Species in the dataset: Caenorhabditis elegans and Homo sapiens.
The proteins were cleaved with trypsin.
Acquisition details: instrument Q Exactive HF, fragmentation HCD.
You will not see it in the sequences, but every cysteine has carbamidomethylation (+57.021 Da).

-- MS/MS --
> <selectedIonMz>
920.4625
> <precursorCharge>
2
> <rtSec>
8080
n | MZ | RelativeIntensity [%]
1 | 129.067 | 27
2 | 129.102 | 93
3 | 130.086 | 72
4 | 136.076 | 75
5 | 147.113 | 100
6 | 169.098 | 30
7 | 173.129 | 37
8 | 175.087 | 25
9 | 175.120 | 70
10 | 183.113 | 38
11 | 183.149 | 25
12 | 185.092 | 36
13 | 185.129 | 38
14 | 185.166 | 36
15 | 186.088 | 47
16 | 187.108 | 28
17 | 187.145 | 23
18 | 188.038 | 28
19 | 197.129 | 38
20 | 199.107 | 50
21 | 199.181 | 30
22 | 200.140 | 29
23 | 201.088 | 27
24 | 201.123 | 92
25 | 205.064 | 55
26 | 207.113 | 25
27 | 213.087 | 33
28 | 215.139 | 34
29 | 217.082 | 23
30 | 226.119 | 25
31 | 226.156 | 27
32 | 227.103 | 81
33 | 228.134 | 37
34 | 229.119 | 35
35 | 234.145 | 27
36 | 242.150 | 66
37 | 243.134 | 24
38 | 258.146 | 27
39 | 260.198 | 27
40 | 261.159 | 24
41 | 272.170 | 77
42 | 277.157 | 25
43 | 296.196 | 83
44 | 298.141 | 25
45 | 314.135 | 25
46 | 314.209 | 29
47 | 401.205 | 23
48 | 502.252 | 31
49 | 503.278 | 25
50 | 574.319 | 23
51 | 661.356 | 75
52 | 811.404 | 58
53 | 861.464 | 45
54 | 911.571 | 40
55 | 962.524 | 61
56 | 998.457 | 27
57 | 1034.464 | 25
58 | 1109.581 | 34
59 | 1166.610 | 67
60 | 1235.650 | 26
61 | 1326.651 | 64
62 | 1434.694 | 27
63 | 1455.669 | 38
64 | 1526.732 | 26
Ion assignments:
147.113  y1
129.102  y1-H2O
201.123  b2
296.196  b3-H2O
661.356  y6
130.086  y1-NH3
1166.610  y11
1326.651  y12
962.524  y9
811.404  y15-H2O++
861.464  y8
1455.669  y13
183.113  b2-H2O
173.129  a2
1109.581  y10
314.209  b3
260.198  y2
1526.732  y14
503.278  y4
401.205  internal-SLAE
574.319  y5
Best candidate: LSLAECGFTSISADQLK (0.99)
Calculated monoisotopic mass: 1838.9084 Da
Precursor mass error: +1.1 ppm
Intensity explained: 42%
Taxon: Caenorhabditis elegans
Precursor neutral mass: 1838.910 Da
Residues whose order the peaks leave open: L1-S2, S10-I11, D14-Q15